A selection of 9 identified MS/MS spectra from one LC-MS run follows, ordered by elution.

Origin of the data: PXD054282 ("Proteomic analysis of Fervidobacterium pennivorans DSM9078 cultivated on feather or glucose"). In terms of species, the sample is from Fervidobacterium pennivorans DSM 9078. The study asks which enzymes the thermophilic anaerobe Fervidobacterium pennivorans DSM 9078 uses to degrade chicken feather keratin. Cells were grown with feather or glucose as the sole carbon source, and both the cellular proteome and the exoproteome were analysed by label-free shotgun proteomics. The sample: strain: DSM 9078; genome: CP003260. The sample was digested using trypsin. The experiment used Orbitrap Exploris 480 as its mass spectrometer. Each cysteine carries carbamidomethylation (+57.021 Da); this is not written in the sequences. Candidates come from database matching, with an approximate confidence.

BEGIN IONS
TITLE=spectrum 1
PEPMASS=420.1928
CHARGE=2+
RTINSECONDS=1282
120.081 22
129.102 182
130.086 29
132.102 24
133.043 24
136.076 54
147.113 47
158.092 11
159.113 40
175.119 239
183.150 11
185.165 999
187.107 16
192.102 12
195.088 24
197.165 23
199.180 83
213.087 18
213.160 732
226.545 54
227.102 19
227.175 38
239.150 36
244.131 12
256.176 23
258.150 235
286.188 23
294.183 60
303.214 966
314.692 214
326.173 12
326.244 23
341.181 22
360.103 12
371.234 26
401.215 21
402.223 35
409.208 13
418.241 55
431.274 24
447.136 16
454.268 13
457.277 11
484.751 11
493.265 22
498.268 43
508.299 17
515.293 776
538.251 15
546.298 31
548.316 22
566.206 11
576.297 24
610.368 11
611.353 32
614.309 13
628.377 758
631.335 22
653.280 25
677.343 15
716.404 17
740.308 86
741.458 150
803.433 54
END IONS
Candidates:
  VSDEDFK	90%
Chemical formula: C36H54N8O15
Ions assigned:
mz,ion
129.102,y1-H2O
740.308,y6
294.183,y2
147.113,y1
159.113,a2
130.086,y1-NH3
653.280,y5
120.081,Imm-F
187.107,b2
538.251,y4
409.208,y3

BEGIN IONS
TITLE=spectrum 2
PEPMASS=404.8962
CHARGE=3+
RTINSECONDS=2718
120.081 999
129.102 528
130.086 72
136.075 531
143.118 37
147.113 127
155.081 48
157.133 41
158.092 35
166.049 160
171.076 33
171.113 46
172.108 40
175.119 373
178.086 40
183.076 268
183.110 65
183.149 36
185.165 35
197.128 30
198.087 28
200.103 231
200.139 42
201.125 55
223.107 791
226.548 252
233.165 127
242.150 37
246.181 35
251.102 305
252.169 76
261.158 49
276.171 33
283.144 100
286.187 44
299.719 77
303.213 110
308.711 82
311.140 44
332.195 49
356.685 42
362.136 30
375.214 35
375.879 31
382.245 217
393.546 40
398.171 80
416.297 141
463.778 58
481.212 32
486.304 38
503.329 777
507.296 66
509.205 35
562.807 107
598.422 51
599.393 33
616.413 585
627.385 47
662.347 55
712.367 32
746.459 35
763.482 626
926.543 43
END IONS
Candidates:
  AQSYFLSIKR	99%
Chemical formula: C56H89N15O15
Ions assigned:
mz,ion
120.081,Imm-F
223.107,int. SY-CO
503.329,y4
763.482,y6
616.413,y5
136.075,Imm-Y
175.119,y1
251.102,int. SY
183.076,b2-NH3
200.103,b2
382.245,y6++
416.297,y3
233.165,int. FL-CO
303.213,y2
562.807,y9-NH3++
283.144,int. YF-CO
308.711,y5++
398.171,int. SYF
252.169,y4++
507.296,y8++
463.778,y7++
201.125,int. LS
261.158,int. FL
311.140,int. YF
286.187,y2-NH3
926.543,y7
200.139,y3-NH3++
172.108,a2
486.304,y4-NH3
158.092,y1-NH3
746.459,y6-NH3
599.393,y5-NH3

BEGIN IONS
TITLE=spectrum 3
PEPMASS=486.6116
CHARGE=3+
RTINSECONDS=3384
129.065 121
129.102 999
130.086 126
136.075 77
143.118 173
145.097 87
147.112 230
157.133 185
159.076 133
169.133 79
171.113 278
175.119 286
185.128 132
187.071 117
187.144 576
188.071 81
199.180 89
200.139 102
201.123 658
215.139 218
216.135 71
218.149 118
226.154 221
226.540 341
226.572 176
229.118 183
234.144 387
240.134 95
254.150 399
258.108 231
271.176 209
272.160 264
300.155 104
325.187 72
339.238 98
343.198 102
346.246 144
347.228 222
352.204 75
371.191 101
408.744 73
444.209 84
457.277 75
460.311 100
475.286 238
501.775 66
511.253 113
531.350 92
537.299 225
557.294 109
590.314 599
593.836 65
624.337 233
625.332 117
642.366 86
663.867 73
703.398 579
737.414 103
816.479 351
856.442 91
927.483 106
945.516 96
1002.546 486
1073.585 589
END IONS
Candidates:
  LGTIAGELLDEKAK	99%
Chemical formula: C64H112N16O22
Ions assigned:
mz,ion
129.102,y1-H2O
201.123,y2-NH3
590.314,y5
1073.585,y10
703.398,y6
187.144,int. TI-CO
1002.546,y9
254.150,b3-H2O
816.479,y7
171.113,b2
272.160,b3
475.286,y4
624.337,b7-H2O
258.108,int. AGE
147.112,y1
537.299,y10++
215.139,int. TI
157.133,int. IA-CO
229.118,int. LD
143.118,a2
346.246,y3
159.076,int. GT
185.128,int. IA
130.086,y1-NH3
129.065,int. AG
218.149,y2
187.071,int. GE
300.155,int. GEL
737.414,b8-H2O
200.139,y2-H2O
343.198,y6-H2O++
371.191,int. IAGE
945.516,y8
444.209,int. DEKA
352.204,y6++
457.277,y4-H2O
408.744,y7++
663.867,y13-H2O++
501.775,y9++
593.836,y11++

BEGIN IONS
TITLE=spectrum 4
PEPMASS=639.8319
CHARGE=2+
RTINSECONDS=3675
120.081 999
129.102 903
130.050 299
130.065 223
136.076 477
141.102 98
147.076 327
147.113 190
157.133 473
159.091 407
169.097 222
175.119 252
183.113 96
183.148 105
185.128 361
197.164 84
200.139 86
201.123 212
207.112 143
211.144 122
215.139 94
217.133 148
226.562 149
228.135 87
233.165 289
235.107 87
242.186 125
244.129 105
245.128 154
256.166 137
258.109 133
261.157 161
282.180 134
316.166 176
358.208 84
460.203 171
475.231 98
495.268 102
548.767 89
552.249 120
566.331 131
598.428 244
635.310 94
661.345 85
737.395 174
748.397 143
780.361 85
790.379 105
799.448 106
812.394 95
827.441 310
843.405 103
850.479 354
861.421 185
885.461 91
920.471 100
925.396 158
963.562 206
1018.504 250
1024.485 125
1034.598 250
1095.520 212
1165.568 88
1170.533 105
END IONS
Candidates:
  IFGETDELINK	90%
Chemical formula: C57H91N13O20
Ions assigned:
mz,ion
120.081,Imm-F
129.102,y1-H2O
233.165,a2
1018.504,b9
147.113,y1
261.157,b2
244.129,y2-NH3
1165.568,y10

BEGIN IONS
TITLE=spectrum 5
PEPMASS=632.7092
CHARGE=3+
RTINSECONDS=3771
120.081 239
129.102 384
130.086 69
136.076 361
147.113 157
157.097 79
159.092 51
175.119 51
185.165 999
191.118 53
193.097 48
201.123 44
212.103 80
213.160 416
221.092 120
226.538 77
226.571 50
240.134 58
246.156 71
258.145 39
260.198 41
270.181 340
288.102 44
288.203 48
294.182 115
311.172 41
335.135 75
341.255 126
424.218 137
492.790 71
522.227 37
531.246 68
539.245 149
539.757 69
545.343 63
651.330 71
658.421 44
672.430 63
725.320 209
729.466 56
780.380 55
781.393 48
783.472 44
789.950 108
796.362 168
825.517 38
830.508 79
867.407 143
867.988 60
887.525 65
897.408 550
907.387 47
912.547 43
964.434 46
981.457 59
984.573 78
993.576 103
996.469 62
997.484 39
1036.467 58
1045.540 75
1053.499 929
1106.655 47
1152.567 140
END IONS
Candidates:
  KVIIVGSAGSPSQAVEILK	90%
Chemical formula: C85H150N22O26
Ions assigned:
mz,ion
129.102,y1-H2O
147.113,y1
341.255,b3
984.573,y9
492.790,y9++
130.086,y1-NH3
887.525,y8
672.430,y6
912.547,b10
260.198,y2
825.517,b9
Likely also present: IVGVTAWDNYK, charge 2, m/z 633.33; its peaks: b2 213.160, b3 270.181, y3 424.218, y4 539.245, y5 725.320, y6 796.362, y7 897.408, y9 1053.499, y10 1152.567

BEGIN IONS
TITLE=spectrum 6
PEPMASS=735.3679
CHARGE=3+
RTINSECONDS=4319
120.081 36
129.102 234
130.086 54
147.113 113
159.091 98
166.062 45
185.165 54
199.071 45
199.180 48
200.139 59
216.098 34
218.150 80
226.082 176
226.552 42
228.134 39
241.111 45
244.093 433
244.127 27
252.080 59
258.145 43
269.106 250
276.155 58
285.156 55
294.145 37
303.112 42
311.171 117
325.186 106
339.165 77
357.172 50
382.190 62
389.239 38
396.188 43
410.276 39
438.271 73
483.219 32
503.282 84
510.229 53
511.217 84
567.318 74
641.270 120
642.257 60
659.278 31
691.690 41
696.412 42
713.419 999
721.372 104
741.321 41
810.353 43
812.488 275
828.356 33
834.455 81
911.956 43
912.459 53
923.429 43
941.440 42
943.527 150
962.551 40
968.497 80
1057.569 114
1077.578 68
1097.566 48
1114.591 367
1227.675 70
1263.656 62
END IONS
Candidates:
  MHLEDTTLWDKISSETVAK	99%
Chemical formula: C96H154N24O33S
Ions assigned:
mz,ion
269.106,b2
129.102,y1-H2O
147.113,y1
721.372,y7
159.091,Imm-W
834.455,y8
968.497,y17++
218.150,y2
1077.578,y10
1263.656,y11
382.190,b3
200.139,y2-H2O
130.086,y1-NH3
912.459,y16++ 13C
241.111,a2
911.956,y16++
923.429,b8-H2O
941.440,b8
691.690,y18+++
962.551,y9
828.356,b7

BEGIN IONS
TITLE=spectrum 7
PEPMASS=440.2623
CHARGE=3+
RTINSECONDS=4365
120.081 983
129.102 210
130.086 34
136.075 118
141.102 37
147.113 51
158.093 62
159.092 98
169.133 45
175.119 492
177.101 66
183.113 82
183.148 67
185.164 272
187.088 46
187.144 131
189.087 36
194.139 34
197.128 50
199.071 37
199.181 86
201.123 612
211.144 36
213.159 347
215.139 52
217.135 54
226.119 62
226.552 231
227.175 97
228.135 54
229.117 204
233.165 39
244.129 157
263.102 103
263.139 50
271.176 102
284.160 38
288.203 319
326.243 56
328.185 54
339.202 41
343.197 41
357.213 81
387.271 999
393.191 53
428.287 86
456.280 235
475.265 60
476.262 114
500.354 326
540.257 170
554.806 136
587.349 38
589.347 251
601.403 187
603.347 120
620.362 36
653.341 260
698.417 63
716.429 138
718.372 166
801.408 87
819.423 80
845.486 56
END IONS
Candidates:
  KDLVFDTIVLR	99%
Chemical formula: C61H103N15O17
Ions assigned:
mz,ion
387.271,y3
120.081,Imm-F
201.123,int. DL-CO
175.119,y1
213.159,int. LV
500.354,y4
288.203,y2
185.164,int. LV-CO
456.280,b4
229.117,int. DL
601.403,y5
718.372,b6
244.129,b2
716.429,y6
187.144,int. TI-CO
603.347,b5
263.102,int. FD
271.176,y2-NH3
801.408,b7-H2O
428.287,a4
357.213,b3
819.423,b7
698.417,y6-H2O
158.093,y1-NH3
226.119,b2-H2O
326.243,int. IVL
845.486,y7-H2O
328.185,int. DLV
215.139,int. TI
197.128,int. TI-H2O
339.202,b3-H2O
194.139,y3++

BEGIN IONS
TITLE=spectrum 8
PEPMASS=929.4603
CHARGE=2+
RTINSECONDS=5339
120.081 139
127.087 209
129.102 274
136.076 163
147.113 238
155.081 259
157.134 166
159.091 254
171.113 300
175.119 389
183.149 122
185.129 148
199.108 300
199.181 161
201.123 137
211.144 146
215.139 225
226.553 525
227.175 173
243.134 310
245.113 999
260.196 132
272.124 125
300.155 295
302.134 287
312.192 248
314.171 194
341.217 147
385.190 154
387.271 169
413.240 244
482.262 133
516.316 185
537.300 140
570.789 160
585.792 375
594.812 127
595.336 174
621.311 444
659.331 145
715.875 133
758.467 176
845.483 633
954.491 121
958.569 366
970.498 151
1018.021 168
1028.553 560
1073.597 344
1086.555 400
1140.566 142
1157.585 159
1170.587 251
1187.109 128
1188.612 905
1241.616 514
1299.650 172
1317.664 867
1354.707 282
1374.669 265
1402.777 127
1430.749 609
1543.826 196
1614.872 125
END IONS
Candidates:
  WPTVWCPGCGNGIILK	90%
Chemical formula: C85H128N22O21S2
Ions assigned:
mz,ion
1028.553,y10
129.102,y1-H2O
1374.669,y12
159.091,Imm-W
147.113,y1
385.190,b3
260.196,y2
Likely also present: TPLTSIHGYAEALLEDDLSNKELVR, charge 3, m/z 928.82; its peaks: y1 175.119, b2 199.108, b3 312.192, y3 387.271, b4 413.240, y4 516.316, y7 845.483, y8 958.569, b9 970.498, y9 1073.597, b11 1170.587, b12 1241.616, y11 1317.664, b13 1354.707, y12 1430.749, y13 1543.826, y14 1614.872

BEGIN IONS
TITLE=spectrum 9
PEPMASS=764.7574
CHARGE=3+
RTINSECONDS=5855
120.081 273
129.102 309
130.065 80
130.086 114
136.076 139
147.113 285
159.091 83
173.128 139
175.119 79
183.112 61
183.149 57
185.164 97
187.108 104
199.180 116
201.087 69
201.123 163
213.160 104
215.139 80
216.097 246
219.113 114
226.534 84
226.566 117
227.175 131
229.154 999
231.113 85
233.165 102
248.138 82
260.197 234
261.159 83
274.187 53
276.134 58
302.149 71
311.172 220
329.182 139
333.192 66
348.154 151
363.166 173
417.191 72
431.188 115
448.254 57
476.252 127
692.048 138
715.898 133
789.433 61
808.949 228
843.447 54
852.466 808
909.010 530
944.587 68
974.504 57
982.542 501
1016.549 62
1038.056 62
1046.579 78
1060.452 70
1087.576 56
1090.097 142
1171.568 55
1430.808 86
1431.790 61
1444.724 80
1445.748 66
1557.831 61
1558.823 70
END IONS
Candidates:
  ISQFLSSVSNGIDRLSQSIIK	99%
Chemical formula: C100H170N28O33
Ions assigned:
mz,ion
852.466,y16++
909.010,y17++
982.542,y18++
129.102,y1-H2O
147.113,y1
120.081,Imm-F
216.097,int. SQ
260.197,y2
808.949,y15++
311.172,b3-H2O
363.166,int. SQF
201.123,b2
1090.097,y20++
329.182,b3
173.128,a2
715.898,y13++
227.175,int. II
476.252,b4
199.180,int. II-CO
130.086,y1-NH3
187.108,int. SV
233.165,int. FL-CO
261.159,int. FL
248.138,int. QF-CO
1046.579,y19++
944.587,y8
1038.056,y19-NH3++
183.112,b2-H2O
276.134,int. QF
448.254,a4